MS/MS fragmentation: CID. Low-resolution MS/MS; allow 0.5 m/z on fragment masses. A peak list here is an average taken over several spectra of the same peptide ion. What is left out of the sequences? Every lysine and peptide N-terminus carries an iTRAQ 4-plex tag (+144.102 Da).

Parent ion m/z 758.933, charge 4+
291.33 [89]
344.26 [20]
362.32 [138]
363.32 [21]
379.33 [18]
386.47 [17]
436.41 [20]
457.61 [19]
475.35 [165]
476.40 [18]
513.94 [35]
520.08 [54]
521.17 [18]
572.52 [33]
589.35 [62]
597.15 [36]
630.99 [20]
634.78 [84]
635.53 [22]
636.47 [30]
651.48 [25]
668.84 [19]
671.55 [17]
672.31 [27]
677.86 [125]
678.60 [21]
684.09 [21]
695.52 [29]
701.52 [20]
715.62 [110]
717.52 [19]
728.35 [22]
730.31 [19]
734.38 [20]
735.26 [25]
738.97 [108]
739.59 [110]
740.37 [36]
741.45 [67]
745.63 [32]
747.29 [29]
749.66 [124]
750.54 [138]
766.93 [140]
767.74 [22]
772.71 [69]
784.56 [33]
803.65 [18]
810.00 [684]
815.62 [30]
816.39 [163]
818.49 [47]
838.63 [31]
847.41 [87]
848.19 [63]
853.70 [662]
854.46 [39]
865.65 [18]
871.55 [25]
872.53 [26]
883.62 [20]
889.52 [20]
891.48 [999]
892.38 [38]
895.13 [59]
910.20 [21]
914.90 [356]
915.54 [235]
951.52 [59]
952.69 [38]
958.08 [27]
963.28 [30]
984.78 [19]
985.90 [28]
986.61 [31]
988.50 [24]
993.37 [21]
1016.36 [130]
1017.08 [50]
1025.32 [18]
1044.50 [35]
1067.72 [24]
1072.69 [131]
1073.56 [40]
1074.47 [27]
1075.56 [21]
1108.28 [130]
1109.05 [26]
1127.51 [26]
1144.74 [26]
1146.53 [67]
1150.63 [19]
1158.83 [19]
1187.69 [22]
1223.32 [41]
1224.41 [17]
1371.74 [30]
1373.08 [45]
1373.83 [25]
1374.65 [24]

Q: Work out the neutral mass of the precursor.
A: 3031.703 Da, obtained as 4 × (m/z − 1.00728).

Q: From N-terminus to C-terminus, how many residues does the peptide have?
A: Length: 25 residues.

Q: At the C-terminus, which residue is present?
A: Lysine (K)

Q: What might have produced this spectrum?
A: AQGLSVGSSLVEEDKLELATELLAK, confident, 99%

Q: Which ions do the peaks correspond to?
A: {"y1": 291.33, "y2": 362.32, "y3": 475.35, "y6": 818.49, "b10": 1044.50, "b15(2+)": 895.13, "b17(2+)": 1016.36, "b18(2+)": 1072.69, "b19(2+)": 1108.28, "b21(2+)": 1223.32, "y7-H2O": 871.55, "b7-H2O": 739.59, "y12(2+) or a8": 816.39, "y23-H2O(3+) or b23(3+)": 891.48, "y2+i": 363.32, "y3+i": 476.40}

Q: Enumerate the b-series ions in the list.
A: b10, b15, b17, b18, b19 and b21.

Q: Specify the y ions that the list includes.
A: y1, y2, y3 and y6.

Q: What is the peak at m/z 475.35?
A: Assignment for m/z 475.35: y3, i.e. the last 3 residues (LAK), charge 1+.

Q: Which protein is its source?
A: Phosphoglycerate kinase 1, chloroplastic (PGK1, Q9LD57), residues 308 to 332.